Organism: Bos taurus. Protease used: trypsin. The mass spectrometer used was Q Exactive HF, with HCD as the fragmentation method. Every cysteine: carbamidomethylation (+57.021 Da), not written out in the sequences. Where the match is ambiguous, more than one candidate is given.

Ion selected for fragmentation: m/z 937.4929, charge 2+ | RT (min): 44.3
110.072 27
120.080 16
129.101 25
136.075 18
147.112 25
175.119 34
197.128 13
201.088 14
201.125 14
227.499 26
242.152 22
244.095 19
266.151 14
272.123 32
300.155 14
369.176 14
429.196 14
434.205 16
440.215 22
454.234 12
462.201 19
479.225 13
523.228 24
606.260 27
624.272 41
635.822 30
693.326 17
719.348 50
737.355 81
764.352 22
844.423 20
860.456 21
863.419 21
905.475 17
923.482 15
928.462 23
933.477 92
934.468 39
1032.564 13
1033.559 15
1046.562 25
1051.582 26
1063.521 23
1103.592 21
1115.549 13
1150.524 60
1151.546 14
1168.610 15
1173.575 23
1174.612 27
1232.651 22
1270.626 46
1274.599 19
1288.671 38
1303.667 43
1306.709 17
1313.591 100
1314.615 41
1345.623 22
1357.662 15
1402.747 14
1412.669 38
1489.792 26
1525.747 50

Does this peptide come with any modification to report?
The answer is no.

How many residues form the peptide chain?
Its length is 18 residues.

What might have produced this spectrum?
* EAALSVAEAVADKTELEK [firm]

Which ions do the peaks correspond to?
{"y1": 147.11, "y8": 933.48, "y9": 1032.56, "y10": 1103.59, "y11": 1232.65, "y12": 1303.67, "y13": 1402.75, "y14": 1489.79, "b2": 201.09, "b3": 272.12, "y1-H2O": 129.10, "b5-H2O": 454.23, "b10-H2O": 923.48, "y9 iso1": 1033.56}

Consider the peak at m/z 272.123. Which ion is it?
m/z 272.123 is b3: the first 3 residues (EAA), charge 1+.